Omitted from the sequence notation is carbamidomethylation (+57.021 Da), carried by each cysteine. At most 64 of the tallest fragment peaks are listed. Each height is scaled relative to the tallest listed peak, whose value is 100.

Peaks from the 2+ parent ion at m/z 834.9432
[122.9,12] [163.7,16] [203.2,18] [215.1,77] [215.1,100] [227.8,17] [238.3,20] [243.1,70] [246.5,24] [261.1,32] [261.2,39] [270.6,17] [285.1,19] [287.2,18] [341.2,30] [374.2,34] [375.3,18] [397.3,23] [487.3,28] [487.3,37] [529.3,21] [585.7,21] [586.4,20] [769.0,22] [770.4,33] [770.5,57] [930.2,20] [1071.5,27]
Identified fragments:
| m/z | ion |
|---|---|
| 261.2 | y2 +NK |
| 374.2 | y3 +I |
| 487.3 | y4 +I |
| 586.4 | y5 +V |
| 770.5 | y7 +PS |
| 1071.5 | y10 +GDE |
| 243.1 | b2 +EI |
| 215.1 | a2 |
Peptide: EIVANAGDEPSVIINK
P(correct): 99%
Other candidates: none close
Mass error: -0.7 ppm
Explained intensity: 44%
Cleavages seen: 7 of 15
Order not shown by the fragments: E1-I2, V3-A6, G7-E9, P10-S11, N15-K16

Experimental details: The protein sample was treated with trypsin for digestion. Mass spectrometer used: Orbitrap Fusion Lumos. MS2 resolution: low (0.5 m/z tolerance).